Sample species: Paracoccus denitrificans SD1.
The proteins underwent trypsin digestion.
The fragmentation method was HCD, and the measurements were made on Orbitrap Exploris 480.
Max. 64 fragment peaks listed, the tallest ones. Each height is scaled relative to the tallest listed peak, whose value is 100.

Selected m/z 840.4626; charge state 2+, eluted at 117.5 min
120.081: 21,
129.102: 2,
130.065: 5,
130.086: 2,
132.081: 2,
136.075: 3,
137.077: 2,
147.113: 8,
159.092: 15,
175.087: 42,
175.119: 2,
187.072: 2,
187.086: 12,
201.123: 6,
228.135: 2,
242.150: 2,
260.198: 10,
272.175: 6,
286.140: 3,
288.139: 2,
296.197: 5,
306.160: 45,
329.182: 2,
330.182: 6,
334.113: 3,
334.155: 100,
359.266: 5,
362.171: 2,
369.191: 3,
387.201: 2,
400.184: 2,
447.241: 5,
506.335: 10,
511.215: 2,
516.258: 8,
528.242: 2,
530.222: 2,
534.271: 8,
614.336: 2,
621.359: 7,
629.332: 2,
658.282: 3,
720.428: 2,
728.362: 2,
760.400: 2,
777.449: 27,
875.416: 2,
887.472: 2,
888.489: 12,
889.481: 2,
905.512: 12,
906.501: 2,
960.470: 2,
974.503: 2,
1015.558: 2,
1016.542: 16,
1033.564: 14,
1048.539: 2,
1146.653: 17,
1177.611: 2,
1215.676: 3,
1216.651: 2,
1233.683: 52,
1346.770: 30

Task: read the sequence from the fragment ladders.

The neutral mass is 1678.911 Da for the 2+ precursor at m/z 840.4626.

y-ion series, C-terminus onward, starting at 19.018 (water plus a proton):
y1 147.113: +128.095 = K
y2 260.198: +113.085 = L/I
y3 359.266: +99.068 = V
y4 506.335: +147.069 = F
y5 621.359: +115.024 = D
y6 720.428: +99.069 = V
y7 777.449: +57.021 = G
y8 905.512: +128.063 = Q
y9 1033.564: +128.052 = Q
y10 1146.653: +113.089 = L/I
y11 1233.683: +87.030 = S
y12 1346.770: +113.087 = L/I
Last y ion to whole peptide (MH+): 333.15 = perhaps F + W (order unknown)

b ions: N-terminus first, starting mass one proton (1.007):
b2 334.155: +333.148 = perhaps F + W (order unknown)
b3 447.241: +113.086 = L/I
b4 534.271: +87.030 = S

The steps fix (333.148 Da)LSLQQGVDFVLK, where a mass stands for residues that they leave open. Mass does not tell L from I, so L stands for either.

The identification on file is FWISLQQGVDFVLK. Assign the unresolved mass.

333.148 = FW (calculated 333.148)
Peptide mass: 1678.908 Da (calculated).

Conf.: very strong
Interpreted peaks:
m/z 334.155: b2
m/z 1233.683: y11
m/z 306.160: a2
m/z 1346.770: y12
m/z 777.449: y7
m/z 120.081: immonium F
m/z 1146.653: y10
m/z 1016.542: y9-17
m/z 159.092: immonium W
m/z 1033.564: y9
m/z 888.489: y8-17
m/z 905.512: y8
m/z 260.198: y2
m/z 506.335: y4
m/z 516.258: b4-18
m/z 534.271: b4
m/z 147.113: y1
m/z 621.359: y5
m/z 201.123: int(IS)
m/z 447.241: b3
m/z 359.266: y3
m/z 369.191: int(WIS-18)
m/z 1215.676: y11-18
m/z 1216.651: y11-17
m/z 1015.558: y9-18
m/z 129.102: y1-18
m/z 329.182: int(SLQ)
m/z 242.150: int(LQ)
m/z 387.201: int(WIS)
m/z 362.171: int(VDF)
m/z 720.428: y6
m/z 130.086: y1-17
m/z 400.184: int(QGVD)